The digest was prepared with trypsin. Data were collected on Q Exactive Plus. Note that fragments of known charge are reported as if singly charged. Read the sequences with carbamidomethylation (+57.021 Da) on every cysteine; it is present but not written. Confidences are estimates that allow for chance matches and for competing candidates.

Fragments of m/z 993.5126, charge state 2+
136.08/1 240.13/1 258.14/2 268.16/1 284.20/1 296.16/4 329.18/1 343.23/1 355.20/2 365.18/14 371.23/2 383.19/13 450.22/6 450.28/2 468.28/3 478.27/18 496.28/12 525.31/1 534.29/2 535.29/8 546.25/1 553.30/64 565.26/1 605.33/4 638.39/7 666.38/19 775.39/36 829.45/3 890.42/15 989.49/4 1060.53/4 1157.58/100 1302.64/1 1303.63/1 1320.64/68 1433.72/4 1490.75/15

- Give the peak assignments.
  565.26: y5; 775.39: y7; 890.42: y8; 989.49: y9; 1060.53: y10; 1157.58: y11; 1320.64: y12; 1433.72: y13; 1490.75: y14; 296.16: b3; 383.19: b4; 496.28: b5; 553.30: b6; 666.38: b7; 829.45: b8; 1302.64: y12-H2O; 365.18: b4-H2O; 478.27: b5-H2O; 535.29: b6-H2O; 268.16: a3; 355.20: a4; 468.28: a5; 525.31: a6; 638.39: a7; 240.13: int(SLG-H2O); 258.14: int(SLG); 284.20: int(LGI); 329.18: int(ASLG); 371.23: int(SLGI); 136.08: Y immonium

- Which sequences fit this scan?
  [-17.0265]-QIASLGIYPAVDPLDSTSR
Confidence in the match: 99%
Lower-ranked matches: nothing close

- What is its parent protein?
  ATP synthase subunit beta (atpD, P0ABB6), residues 325 to 343.

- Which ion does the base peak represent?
  That's y11 at m/z 1157.58, in other words the last 11 residues (PAVDPLDSTSR), charge 1+.

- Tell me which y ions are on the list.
  y5, y7, y8, y9, y10, y11, y12, y13 and y14.

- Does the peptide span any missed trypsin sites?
  No missed sites.